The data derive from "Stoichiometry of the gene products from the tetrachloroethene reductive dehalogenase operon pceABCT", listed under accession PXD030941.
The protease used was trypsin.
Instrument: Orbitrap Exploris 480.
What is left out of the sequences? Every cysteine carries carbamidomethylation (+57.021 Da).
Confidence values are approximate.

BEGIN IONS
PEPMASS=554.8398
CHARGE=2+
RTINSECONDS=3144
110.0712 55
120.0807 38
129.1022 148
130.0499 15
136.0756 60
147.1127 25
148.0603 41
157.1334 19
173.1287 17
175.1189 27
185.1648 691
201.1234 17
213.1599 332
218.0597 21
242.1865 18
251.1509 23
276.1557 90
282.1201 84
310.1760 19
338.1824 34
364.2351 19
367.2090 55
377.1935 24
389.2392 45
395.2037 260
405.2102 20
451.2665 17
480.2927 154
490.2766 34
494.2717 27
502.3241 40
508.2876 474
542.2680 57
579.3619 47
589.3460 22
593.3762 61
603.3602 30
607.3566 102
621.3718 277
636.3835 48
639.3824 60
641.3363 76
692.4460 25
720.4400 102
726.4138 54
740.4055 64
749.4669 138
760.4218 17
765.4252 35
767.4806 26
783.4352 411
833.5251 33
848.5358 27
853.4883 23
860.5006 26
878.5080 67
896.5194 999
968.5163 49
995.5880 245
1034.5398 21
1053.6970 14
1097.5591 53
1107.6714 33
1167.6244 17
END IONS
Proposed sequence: IVIGSHILKE (confidence 99%)
Modified residues: none
Calculated monoisotopic mass: 1107.6652 Da
Mass error: -0.1 ppm
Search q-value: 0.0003
Measured neutral mass: 1107.665 Da
Order not fixed by the main ion series: none
Labelled peaks: 110.07 -> imm(H) | 130.05 -> y1-H2O | 148.06 -> y1 | 185.16 -> a2 | 213.16 -> b2 | 242.19 -> int. LK | 251.15 -> int. HI | 276.16 -> y2 | 282.12 -> int. GSH | 338.18 -> int. SHI | 364.24 -> int. HIL | 389.24 -> y3 | 395.20 -> int. IGSH | 451.27 -> int. SHIL | 502.32 -> y4 | 579.36 -> a6 | 589.35 -> b6-H2O | 607.36 -> b6 | 621.37 -> y5-H2O | 639.38 -> y5 | 692.45 -> a7 | 720.44 -> b7 | 726.41 -> y6 | 765.43 -> y7-H2O | 783.44 -> y7 | 833.53 -> b8 | 878.51 -> y8-H2O | 896.52 -> y8 | 995.59 -> y9